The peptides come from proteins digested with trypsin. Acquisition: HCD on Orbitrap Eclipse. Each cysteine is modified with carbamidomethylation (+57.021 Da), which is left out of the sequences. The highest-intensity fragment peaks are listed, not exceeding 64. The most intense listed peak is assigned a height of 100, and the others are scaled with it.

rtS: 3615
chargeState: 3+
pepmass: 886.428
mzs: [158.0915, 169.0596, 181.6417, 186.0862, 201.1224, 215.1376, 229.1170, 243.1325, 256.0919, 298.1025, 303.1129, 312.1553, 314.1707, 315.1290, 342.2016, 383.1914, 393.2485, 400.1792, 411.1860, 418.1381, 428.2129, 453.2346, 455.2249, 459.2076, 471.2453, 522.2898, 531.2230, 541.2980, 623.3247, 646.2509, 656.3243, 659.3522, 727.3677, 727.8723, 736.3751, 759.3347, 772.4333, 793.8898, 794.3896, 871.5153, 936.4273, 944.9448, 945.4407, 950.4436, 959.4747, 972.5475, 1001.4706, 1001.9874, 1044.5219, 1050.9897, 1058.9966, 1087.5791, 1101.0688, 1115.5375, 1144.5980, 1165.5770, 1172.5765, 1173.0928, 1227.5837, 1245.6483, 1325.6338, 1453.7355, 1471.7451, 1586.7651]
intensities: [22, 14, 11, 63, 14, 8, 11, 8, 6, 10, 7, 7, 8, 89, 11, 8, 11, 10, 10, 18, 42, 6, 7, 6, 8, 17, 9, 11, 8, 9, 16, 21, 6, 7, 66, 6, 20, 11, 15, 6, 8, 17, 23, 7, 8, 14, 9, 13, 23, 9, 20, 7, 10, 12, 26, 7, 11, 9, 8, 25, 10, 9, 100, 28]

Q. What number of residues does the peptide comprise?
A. 24 residues long.

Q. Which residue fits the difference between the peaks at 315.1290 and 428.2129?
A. The gap is 113.0839, which matches leucine or isoleucine (L/I), residue mass 113.0841.

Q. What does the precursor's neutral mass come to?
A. Result 2656.262 Da; calc: (m/z − 1.00728) × 3.

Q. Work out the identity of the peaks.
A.
158.0915 a2
169.0596 b2-NH3
186.0862 b2
201.1224 internal TV
215.1376 internal EL-CO
229.1170 internal LD
243.1325 internal EL
298.1025 b3-NH3
303.1129 internal NGM
314.1707 internal AEL
315.1290 b3
342.2016 internal LLD
393.2485 y3
400.1792 internal DING
411.1860 b4-NH3
418.1381 internal NGMD
428.2129 b4
471.2453 internal ELLD
522.2898 y4
541.2980 b5
623.3247 y11++
656.3243 b6
659.3522 y5
727.3677 y13-H2O++
727.8723 y13-H2O++ isotope
736.3751 y13++
772.4333 y6
793.8898 y14++
794.3896 y14++ isotope
936.4273 y17-NH3++
944.9448 y17++
945.4407 y17++ isotope
972.5475 y8
1001.4706 y18++
1058.9966 y19++
1087.5791 y9
1115.5375 y20++
1144.5980 y10
1227.5837 y22-H2O++
1245.6483 y11
1453.7355 y13-H2O
1471.7451 y13
1586.7651 y14

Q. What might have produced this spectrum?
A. NAELLDINGMDPETGDTVLHEFVK
Estimated confidence: 0.99